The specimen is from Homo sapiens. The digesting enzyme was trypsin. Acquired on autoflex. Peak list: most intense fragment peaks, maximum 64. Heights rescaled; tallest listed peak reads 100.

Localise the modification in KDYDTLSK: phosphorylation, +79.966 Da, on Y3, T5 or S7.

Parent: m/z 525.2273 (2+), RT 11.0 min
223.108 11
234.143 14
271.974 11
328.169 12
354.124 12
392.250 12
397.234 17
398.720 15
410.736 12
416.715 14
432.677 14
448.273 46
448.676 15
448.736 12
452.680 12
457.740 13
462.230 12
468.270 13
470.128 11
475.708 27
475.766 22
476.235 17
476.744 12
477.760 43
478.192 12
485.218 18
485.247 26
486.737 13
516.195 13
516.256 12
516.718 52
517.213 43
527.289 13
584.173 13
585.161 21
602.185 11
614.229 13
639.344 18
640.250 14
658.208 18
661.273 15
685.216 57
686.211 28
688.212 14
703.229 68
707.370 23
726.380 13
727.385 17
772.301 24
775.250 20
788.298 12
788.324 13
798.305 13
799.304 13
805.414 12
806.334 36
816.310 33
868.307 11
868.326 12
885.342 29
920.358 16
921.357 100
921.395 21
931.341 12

Y3, not T5, is consistent with y4 at 448.273 and b4 at 602.185. The signal assigned to y4 at 448.273, b5 at 703.229 and b6 at 816.310 is compatible with Y3 and not with S7. The peptide is KDY[Phospho]DTLSK; the site is Y3.

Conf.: very strong, 99%
Labelled peaks:
y2 234.143
y4 448.273
b3-NH3 470.128
p-H3PO4++ 476.235
p-NH3++ 516.718
b4-H2O 584.173
b4-NH3 585.161
b4 602.185
b5-H2O 685.216
b5-NH3 686.211
b5 703.229
y6-H2O 788.324
b6-H2O 798.305
b6-H2O M+1 799.304
y6 806.334
b6 816.310
b7-H2O 885.342
y7 921.357